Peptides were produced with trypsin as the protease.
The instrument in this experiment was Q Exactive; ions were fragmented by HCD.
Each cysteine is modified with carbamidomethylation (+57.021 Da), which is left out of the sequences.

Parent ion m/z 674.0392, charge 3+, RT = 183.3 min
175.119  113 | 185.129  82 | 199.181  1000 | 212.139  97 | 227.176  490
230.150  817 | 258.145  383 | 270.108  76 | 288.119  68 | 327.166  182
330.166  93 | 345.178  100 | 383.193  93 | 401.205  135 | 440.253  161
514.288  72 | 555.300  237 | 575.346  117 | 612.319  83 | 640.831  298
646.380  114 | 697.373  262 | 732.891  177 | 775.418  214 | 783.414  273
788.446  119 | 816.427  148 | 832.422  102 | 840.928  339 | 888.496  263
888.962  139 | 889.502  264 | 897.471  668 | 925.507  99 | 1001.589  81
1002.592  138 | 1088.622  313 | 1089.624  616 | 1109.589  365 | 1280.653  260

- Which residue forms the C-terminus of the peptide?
  Arginine, R.

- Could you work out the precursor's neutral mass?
  The expression (m/z − 1.00728) × 3 evaluates to 2019.096 Da.

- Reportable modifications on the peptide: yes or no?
  No, none to report.

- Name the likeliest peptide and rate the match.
  LILDTAIGNPSHCLNLLR - 99%

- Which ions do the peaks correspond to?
    175.119 y1
  788.446 y6
  925.507 y7
  1109.589 y9
  555.300 y9++
  612.319 y10++
  1280.653 y11
  640.831 y11++
  697.373 y12++
  732.891 y13++
  783.414 y14++
  840.928 y15++
  897.471 y16++
  227.176 b2
  832.422 y15-NH3++
  888.962 y16-NH3++
  199.181 a2
  185.129 AI internal
  270.108 DTA-H2O internal
  288.119 DTA internal
  330.166 LDT internal
  401.205 LDTA internal

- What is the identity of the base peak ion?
  mz=199.181; ion=a2; description=the first 2 residues (LI), charge 1+, minus CO